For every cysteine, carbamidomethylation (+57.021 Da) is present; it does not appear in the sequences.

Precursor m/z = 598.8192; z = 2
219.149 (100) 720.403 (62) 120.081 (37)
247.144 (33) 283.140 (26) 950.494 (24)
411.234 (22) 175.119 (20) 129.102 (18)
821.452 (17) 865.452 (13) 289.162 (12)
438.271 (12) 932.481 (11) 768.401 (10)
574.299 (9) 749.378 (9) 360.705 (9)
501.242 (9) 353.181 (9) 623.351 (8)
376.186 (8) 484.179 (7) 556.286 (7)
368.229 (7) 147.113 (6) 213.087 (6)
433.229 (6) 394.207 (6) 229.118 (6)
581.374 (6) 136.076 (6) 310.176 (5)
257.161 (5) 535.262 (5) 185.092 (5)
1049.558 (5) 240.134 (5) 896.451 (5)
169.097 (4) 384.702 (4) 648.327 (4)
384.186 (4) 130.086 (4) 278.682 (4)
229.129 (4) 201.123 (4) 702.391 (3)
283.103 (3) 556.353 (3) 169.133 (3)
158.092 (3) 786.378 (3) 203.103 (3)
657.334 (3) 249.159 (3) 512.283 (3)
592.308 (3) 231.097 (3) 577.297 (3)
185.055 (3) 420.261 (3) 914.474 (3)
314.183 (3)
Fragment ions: 147.113 is y1 +K, 310.176 is y2 +Y, 438.271 is y3 +K, 623.351 is y5 +GQ, 720.403 is y6 +P, 360.705 is y6++, 821.452 is y7 +T, 950.494 is y8 +E, 1049.558 is y9 +V, 247.144 is b2 +FV, 376.186 is b3 +E, 129.102 is y1-H2O, 130.086 is y1-NH3, 420.261 is y3-H2O, 932.481 is y8-H2O, 219.149 is a2, 201.123 is internal-VE-CO, 203.103 is internal-ET-CO, 213.087 is internal-ET-H2O, 229.118 is internal-VE, 231.097 is internal-ET, 257.161 is internal-QK, 283.140 is internal-PGQ, 314.183 is internal-GQK, 384.186 is internal-TPGQ, 411.234 is internal-PGQK, 574.299 is internal-PGQKY, 120.081 is imm F, 136.076 is imm Y
Interpretation: FVETPGQKYK (prob. 99%)
Elemental formula: C56H85N13O16 | Theoretical neutral mass: 1195.6237 Da | Source protein: Lupus La protein (SSB, P05455) | Taxon: Homo sapiens | Stretches of unproven order: G6-Q7

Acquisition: Organism: Homo sapiens. Protease: trypsin. Method used for fragmentation: HCD.